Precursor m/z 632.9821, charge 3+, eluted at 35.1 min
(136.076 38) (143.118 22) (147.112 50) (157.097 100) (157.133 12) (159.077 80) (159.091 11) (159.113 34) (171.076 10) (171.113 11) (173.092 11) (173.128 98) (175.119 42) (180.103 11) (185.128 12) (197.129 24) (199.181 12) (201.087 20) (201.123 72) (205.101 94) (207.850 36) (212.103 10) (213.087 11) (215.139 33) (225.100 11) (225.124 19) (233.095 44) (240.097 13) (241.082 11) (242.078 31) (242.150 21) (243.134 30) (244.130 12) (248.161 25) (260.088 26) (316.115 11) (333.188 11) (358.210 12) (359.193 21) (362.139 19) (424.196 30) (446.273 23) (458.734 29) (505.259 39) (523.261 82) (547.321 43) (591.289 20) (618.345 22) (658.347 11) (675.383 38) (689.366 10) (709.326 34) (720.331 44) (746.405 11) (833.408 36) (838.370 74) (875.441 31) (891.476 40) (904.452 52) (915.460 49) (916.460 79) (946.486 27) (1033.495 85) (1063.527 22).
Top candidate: HSQAVE(cam)ELAEQLEQTK
P(correct): 85%
Competing matches: something else (prob. 15%)
Chemical formula: C79H129N23O31 | Calculated mass: 1895.9225 Da | Error: +1.0 ppm | Matched intensity: 23% | Bonds covered: 12 of 15 | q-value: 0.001 | Source protein: Myosin-9 (MYH9, P35579) | Location: 1194-1209 | Observed mass: 1895.924 Da | Residues whose order the peaks leave open: H1-S2, Q3-A4, E13-Q14
Explained peaks:
ion	m/z
y1	147.11
y3-NH3(2+)	180.10
b2	225.10
y4-H2O(2+)	244.13
y2	248.16
y3-H2O	358.21
y3-NH3	359.19
b4	424.20
y4	505.26
b5	523.26
y5	618.35
b6	709.33
y6	746.41
b7	838.37
y7	875.44
y8	946.49

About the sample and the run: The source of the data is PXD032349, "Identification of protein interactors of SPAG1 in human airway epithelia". The sample material stems from Homo sapiens. Enzyme used for proteolysis: trypsin. Tandem mass spectra were obtained on Q Exactive HF by means of HCD fragmentation.